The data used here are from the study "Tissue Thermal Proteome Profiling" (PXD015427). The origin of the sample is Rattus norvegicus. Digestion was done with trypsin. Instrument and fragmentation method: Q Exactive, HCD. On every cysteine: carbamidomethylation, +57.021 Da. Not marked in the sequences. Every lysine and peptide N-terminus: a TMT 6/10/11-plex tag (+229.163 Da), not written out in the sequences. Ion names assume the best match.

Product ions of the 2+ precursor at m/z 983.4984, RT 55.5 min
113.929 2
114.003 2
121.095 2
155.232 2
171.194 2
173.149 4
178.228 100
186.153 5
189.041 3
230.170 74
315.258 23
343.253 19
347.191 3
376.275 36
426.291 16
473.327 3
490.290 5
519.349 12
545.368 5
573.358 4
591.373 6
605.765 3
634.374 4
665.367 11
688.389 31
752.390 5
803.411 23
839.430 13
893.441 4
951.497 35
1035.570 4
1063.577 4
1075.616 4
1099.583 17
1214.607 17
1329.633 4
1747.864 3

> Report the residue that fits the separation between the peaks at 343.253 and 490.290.
The gap comes to 147.037. The residue that fits is methionine (M) with oxidation, residue mass 147.035.

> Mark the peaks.
376.275 y1 +K, 665.367 y4 +SSD, 839.430 y6 +SS, 1099.583 y8 +FL, 1329.633 y10 +N[Deamidated]D, 343.253 b1 +L, 490.290 b2 +M[Oxidation], 752.390 b4 +FN[Deamidated], 1214.607 b8, 426.291 b2-CH4SO, 573.358 b3-CH4SO, 688.389 b4-CH4SO, 803.411 b5-CH4SO, 315.258 a1, 951.497 p-CH4SO^2+, 230.170 tag ion

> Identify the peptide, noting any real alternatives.
LM[Oxidation]FN[Deamidated]DFLSSSSDK
Posterior probability: 98%